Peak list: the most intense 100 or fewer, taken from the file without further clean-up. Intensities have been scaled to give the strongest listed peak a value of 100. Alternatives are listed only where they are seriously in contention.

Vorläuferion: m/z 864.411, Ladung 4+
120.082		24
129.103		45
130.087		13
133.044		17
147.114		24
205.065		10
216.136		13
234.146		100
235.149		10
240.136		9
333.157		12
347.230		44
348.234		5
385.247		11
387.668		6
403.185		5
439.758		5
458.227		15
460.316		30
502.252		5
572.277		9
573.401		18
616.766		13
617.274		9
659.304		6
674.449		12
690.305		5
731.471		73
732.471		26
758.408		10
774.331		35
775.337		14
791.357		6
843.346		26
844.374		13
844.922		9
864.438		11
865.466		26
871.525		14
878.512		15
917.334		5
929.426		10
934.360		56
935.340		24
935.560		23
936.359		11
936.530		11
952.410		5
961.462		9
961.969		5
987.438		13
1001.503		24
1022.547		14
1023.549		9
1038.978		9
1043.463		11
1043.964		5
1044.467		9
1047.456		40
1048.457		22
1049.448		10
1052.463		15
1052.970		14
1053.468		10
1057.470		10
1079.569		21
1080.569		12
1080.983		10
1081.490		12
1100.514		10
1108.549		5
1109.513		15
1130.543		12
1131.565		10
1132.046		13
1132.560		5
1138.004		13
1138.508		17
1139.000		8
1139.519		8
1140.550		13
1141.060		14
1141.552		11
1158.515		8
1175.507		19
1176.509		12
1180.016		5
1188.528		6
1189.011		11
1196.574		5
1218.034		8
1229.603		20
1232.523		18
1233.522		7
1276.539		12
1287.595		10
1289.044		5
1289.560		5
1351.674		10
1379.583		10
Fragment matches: 147.114 [y1]; 234.146 [y2]; 347.230 [y3]; 460.316 [y4]; 573.401 [y5]; 674.449 [y6]; 731.471 [y7]; 878.512 [y8]; 439.758 [y8^2+]; 1022.547 [y10]; 1079.569 [y11]; 1351.674 [y15]; 1140.550 [y23^2+]; 1109.513 [y32^3+]; 458.227 [b4]; 572.277 [b5]; 659.304 [b6]; 774.331 [b7]; 387.668 [b7^2+]; 934.360 [b8]; 1047.456 [b9]; 1175.507 [b10]; 1232.523 [b11]; 616.766 [b11^2+]; 1379.583 [b12]; 690.305 [b12^2+]; 952.410 [b16^2+]; 1052.463 [b18^2+]; 1080.983 [b19^2+]; 1138.004 [b21^2+]; 1188.528 [b22^2+]; 1289.044 [b25^2+]; 129.103 [y1-H2O]; 130.087 [y1-NH3]; 216.136 [y2-H2O]; 871.525 [y9-CH4SO]; 1131.565 [y23-H2O^2+]; 1132.046 [y23-NH3^2+]; 240.136 [b2-H2O]; 917.334 [b8-NH3]; 1043.463 [b18-H2O^2+]; 1180.016 [b22-NH3^2+]; 205.065 [int. GM[Oxidation]]; 333.157 [int. QGF]; 385.247 [int. GTLL]; 120.082 [immonium F]; 133.044 [immonium C(cam)]; 235.149 [y2 isotope]; 348.234 [y3 isotope]; 732.471 [y7 isotope]; 775.337 [b7 isotope]; 1023.549 [y10 isotope]; 1043.964 [b18-H2O^2+ isotope]; 1044.467 [b18-H2O^2+ 2nd isotope]; 1048.457 [b9 isotope]; 1052.970 [b18^2+ isotope]; 1053.468 [b18^2+ 2nd isotope]; 1080.569 [y11 isotope]; 1081.490 [b19^2+ isotope]; 1138.508 [b21^2+ isotope]; 1139.000 [b21^2+ 2nd isotope]; 1141.060 [y23^2+ isotope]; 1141.552 [y23^2+ 2nd isotope]; 1176.509 [b10 isotope]; 1233.522 [b11 isotope]
Top candidate: KEAENSDC[Carbamidomethyl]LQGFQVC[Carbamidomethyl]HSLGGGTGSGM[Oxidation]GTLLISK
Reliability: near certain
Runners-up: none found
PTMs: carbamidomethylation on C8, carbamidomethylation on C15 and oxidation on M26; Chemical formula: C142H232N42O52S3; Explained intensity: 74%; Backbone bonds with an ion: 24 of 32; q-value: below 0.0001; Neutral mass: 3453.615 Da

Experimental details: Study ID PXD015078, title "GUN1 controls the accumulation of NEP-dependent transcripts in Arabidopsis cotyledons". Sample: Arabidopsis thaliana. Conditions of this sample: strain: Col-0; genotype: wild type; material: seedlings (cotyledons); treatment: lincomycin; time: 6 days after sowing; extract: soluble protein fraction. For digestion, trypsin was used. The measurements were made on Q Exactive.